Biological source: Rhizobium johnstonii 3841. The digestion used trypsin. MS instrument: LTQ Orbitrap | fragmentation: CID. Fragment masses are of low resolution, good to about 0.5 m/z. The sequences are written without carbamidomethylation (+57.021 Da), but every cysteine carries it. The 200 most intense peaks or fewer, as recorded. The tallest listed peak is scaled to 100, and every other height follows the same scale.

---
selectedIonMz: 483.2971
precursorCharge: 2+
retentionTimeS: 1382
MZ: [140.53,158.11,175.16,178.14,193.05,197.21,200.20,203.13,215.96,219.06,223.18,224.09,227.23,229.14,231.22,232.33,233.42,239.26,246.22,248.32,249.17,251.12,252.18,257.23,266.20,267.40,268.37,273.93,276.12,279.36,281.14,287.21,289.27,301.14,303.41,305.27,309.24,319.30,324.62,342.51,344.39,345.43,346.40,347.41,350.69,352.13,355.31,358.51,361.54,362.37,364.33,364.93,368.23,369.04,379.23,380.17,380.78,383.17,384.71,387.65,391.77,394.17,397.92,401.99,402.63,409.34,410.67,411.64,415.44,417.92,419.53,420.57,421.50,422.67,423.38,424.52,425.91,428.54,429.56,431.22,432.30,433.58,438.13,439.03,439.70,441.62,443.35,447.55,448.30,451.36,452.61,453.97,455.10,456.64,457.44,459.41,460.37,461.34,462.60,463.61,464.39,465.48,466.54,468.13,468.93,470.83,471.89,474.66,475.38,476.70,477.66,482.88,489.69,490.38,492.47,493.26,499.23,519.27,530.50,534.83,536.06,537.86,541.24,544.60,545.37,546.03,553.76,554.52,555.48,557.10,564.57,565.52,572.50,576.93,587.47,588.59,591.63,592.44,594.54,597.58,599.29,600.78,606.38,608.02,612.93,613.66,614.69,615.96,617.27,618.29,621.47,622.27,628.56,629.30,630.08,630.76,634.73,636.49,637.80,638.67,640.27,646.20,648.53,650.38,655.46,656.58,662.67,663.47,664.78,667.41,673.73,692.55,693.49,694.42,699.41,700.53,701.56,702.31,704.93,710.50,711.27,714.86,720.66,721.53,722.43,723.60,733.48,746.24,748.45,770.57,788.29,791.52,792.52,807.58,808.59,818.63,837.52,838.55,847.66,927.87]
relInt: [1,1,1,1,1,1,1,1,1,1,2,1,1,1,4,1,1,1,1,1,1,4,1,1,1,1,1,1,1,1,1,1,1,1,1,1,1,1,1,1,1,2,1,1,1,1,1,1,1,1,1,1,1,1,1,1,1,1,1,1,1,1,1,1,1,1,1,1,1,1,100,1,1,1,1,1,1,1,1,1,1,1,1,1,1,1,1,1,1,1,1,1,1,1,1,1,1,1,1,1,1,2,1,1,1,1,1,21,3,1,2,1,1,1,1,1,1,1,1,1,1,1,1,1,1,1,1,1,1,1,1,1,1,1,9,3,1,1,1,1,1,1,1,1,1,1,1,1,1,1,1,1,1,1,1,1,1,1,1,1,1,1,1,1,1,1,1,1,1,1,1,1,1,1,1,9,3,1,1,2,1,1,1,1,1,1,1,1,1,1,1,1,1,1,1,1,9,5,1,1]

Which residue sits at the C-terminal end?
Arginine, symbol R.

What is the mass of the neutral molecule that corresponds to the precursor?
964.580 Da, which is the difference m/z − 1.00728 multiplied by 2.

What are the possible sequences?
{"KHILEAVR": 0.99}

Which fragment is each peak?
* 345.43 = y3
* 419.53 = y7++
* 474.66 = p-H2O++
* 475.38 = b4-NH3
* 587.47 = y5
* 588.59 = y5 13C
* 700.53 = y6
* 701.56 = y6 13C
* 837.52 = y7
* 838.55 = y7 13C

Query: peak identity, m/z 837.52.
For m/z 837.52, the assignment is y7: the last 7 residues (HILEAVR), charge 1+.

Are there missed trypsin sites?
After K1; 1 in total.